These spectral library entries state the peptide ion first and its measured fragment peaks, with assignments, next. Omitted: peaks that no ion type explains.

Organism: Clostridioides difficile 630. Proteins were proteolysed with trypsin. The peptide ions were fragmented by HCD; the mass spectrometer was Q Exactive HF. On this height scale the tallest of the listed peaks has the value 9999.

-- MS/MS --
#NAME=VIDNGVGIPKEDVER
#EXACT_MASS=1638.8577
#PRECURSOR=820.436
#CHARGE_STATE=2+
M/Z  relative abundance  ion
1427.708  1232  y13
1198.655  785  y11
1141.638  864  y10
1042.556  4262  y9
985.534  738  y8
872.448  9999  y7
855.429  600  y7-NH3
714.866  876  y13++ isotope
714.364  737  y13++
656.853  697  y12++
647.302  667  y5
638.322  778  b7-NH3
518.260  692  y4
499.254  745  b5
482.228  566  b5-NH3
436.730  691  y7++
403.230  1554  y3
386.169  848  internal DNGV
287.099  994  internal DNG
226.156  571  internal PK
213.160  991  b2
185.165  2585  a2
175.119  998  y1
Probability: 99%

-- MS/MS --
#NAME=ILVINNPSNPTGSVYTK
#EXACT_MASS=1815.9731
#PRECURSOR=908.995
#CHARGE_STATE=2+
M/Z  relative abundance  ion
1492.756  721  y14 isotope
1491.753  540  y14
1378.657  1651  y13
1264.623  1280  y12
1150.576  6733  y11
1132.575  673  y11-H2O
1053.517  721  y10
966.496  1269  y9
852.448  5410  y8
834.445  519  y8-H2O
654.347  1457  y6
650.390  632  b6-NH3
510.298  668  y4
411.224  1961  y3
342.179  1301  internal INN
327.204  611  internal VIN
326.244  4602  b3
299.135  793  internal NPS
248.162  1396  y2
229.094  832  internal NN
228.135  1362  internal IN
227.176  9999  b2
213.160  1225  internal LV
199.181  3672  a2
185.165  1262  internal LV-CO
147.113  935  y1
136.076  768  Imm-Y
129.103  923  y1-H2O
Probability: 99%